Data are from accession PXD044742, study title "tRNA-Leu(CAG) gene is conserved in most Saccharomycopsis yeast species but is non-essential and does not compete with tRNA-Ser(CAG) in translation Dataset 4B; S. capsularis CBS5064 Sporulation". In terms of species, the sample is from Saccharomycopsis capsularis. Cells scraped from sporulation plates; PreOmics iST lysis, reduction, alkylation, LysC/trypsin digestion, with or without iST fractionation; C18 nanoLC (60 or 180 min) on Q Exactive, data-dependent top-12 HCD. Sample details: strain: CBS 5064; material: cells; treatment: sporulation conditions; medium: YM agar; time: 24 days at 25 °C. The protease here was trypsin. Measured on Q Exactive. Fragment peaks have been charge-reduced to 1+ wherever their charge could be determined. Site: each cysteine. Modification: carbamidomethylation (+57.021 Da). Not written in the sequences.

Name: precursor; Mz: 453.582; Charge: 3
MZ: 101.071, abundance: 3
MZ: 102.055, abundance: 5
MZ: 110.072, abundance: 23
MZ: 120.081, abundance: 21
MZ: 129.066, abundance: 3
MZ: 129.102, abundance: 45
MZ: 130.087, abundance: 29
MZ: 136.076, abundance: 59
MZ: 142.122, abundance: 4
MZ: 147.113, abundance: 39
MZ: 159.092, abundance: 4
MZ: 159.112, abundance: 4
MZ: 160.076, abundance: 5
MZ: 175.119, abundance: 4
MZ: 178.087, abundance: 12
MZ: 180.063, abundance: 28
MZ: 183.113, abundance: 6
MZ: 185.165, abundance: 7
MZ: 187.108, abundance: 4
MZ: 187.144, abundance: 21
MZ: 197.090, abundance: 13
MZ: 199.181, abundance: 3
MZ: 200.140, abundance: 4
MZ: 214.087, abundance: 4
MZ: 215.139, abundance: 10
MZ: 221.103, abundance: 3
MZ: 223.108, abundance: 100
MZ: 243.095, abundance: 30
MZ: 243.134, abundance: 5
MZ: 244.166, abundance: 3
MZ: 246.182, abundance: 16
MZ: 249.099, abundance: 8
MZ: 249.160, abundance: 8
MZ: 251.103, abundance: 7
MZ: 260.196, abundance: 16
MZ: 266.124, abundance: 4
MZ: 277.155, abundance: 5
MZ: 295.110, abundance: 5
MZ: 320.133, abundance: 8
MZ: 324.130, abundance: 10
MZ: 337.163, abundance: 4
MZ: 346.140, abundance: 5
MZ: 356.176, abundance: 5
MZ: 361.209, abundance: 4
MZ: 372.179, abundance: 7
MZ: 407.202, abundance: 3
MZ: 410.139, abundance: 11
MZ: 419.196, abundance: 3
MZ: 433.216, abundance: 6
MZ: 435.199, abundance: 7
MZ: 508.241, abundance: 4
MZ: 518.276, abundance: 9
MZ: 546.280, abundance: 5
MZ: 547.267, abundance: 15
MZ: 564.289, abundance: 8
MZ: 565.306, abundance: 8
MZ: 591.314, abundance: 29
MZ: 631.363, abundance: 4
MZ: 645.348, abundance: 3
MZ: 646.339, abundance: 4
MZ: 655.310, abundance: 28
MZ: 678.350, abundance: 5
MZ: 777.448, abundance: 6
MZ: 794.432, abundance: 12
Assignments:
y(1) +K	147.11
y(2) +I	260.20
y(4) +EE	518.28
y(5) +I	631.36
y(6) +Y	794.43
b(2) +KA	200.14
b(5) +DHI	565.31
y(1)-H2O	129.10
y(1)-NH3	130.09
b(2)-NH3	183.11
b(4)-NH3	435.20
b(6)-NH3 2+	356.18
ADH internal	324.13
IEE internal	372.18
immonium E	102.06
immonium H	110.07
immonium Y	136.08
Assignment: KADHIYIEEIK
Certainty: firm
Chemical formula: C62H99N15O19 | Calculated monoisotopic mass: 1357.7242 Da | Backbone bonds with an ion: 6 of 10 | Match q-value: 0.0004